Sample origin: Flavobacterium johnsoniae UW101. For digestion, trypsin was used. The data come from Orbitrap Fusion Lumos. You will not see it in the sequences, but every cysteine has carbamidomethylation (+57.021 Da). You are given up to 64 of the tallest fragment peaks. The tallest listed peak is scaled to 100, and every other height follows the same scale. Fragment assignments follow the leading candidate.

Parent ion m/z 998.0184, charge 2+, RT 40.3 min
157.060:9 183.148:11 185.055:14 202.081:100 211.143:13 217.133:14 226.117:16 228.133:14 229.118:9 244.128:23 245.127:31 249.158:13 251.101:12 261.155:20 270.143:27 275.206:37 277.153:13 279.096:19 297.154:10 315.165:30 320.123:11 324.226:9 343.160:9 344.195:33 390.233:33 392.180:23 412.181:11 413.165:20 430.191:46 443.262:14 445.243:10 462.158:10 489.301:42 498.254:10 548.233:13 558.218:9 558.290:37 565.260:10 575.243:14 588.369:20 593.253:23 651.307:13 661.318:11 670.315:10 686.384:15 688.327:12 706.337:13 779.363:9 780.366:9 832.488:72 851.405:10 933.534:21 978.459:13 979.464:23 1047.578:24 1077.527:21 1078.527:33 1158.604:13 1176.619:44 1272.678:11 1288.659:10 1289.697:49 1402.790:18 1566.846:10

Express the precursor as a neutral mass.
The value is 1994.022 Da, the product of (m/z − 1.00728) and 2.

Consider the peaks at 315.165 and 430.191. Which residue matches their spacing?
Observed 115.026, residue mass 115.027, matched to aspartate (D).

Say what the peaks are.
m/z 275.206: y2 +KK
m/z 390.233: y3 +D
m/z 489.301: y4 +V
m/z 588.369: y5 +V
m/z 832.488: y7 +PF
m/z 933.534: y8 +T
m/z 1047.578: y9 +N
m/z 1176.619: y10 +E
m/z 1289.697: y11 +L
m/z 1402.790: y12 +L
m/z 202.081: b2 +SN
m/z 315.165: b3 +L
m/z 430.191: b4 +D
m/z 593.253: b5 +Y
m/z 706.337: b6 +L
m/z 1158.604: y10-H2O
m/z 1272.678: y11-NH3
m/z 185.055: b2-NH3
m/z 297.154: b3-H2O
m/z 412.181: b4-H2O
m/z 413.165: b4-NH3
m/z 575.243: b5-H2O
m/z 688.327: b6-H2O
m/z 565.260: a5
m/z 217.133: int. PF-CO
m/z 228.133: int. NL
m/z 229.118: int. LD
m/z 244.128: int. DK
m/z 245.127: int. PF
m/z 249.158: int. YL-CO
m/z 251.101: int. DY-CO
m/z 277.153: int. YL
m/z 279.096: int. DY
m/z 343.160: int. NLD
m/z 344.195: int. PFV
m/z 392.180: int. LDY
m/z 443.262: int. PFVV
m/z 445.243: int. TPFV
m/z 558.290: int. PFVVD
m/z 686.384: int. PFVVDK

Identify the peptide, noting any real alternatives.
SNLDYLLENTPFVVDKK (prob. 0.99)

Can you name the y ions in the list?
y2, y3, y4, y5, y7, y8, y9, y10, y11 and y12.

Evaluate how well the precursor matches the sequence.
Compared with the calculated m/z (998.0253), the error amounts to -6.9 ppm.

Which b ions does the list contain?
b2, b3, b4, b5 and b6.

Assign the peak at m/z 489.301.
Ion y4 is the peak at m/z 489.301: the last 4 residues (VDKK), charge 1+.